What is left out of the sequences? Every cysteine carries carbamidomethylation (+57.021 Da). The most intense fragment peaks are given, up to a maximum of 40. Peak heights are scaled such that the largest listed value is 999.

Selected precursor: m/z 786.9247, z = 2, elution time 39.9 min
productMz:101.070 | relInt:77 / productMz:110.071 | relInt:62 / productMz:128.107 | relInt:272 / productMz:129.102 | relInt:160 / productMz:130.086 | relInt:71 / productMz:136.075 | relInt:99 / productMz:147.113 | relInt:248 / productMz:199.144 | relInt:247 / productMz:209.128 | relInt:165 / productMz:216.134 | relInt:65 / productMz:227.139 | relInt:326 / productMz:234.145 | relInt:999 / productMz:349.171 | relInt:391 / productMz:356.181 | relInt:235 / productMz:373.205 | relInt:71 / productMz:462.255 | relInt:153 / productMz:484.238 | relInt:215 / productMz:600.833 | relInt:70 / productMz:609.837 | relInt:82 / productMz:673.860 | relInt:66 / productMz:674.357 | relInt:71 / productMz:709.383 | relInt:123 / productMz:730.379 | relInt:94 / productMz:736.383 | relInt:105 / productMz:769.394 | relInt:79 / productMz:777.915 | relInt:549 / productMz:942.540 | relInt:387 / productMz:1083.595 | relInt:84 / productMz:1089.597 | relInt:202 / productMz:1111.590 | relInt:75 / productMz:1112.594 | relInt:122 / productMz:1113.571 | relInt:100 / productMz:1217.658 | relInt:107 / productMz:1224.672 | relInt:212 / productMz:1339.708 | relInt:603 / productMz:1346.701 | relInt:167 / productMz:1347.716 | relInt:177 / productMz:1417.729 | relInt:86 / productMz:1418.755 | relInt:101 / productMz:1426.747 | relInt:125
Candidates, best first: {"[Acetyl]-LAEQFPRQVLDSK": 0.99}
Calculated monoisotopic mass: 1571.8308 Da | Precursor mass error: +2.6 ppm | Matched intensity: 85% | Bond coverage: 9 of 12 | Precursor neutral mass: 1571.835 Da
Marked peaks: 147.113 [y1] | 234.145 [y2] | 349.171 [y3] | 462.255 [y4] | 942.540 [y8] | 1089.597 [y9] | 1217.658 [y10] | 1346.701 [y11] | 673.860 [y11^2] | 1417.729 [y12] | 709.383 [y12^2] | 227.139 [b2] | 356.181 [b3] | 484.238 [b4] | 1111.590 [b9] | 1224.672 [b10] | 1339.708 [b11] | 1426.747 [b12] | 129.102 [y1-H2O] | 130.086 [y1-NH3] | 216.134 [y2-H2O] | 209.128 [b2-H2O] | 128.107 [a1] | 199.144 [a2] | 1083.595 [a9] | 777.915 [prec-H2O^2] | 101.070 [imm. Q] | 674.357 [y11^2 M+1]

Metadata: The sample is from Homo sapiens. Proteins were subjected to digestion with trypsin. Fragmentation was done with HCD.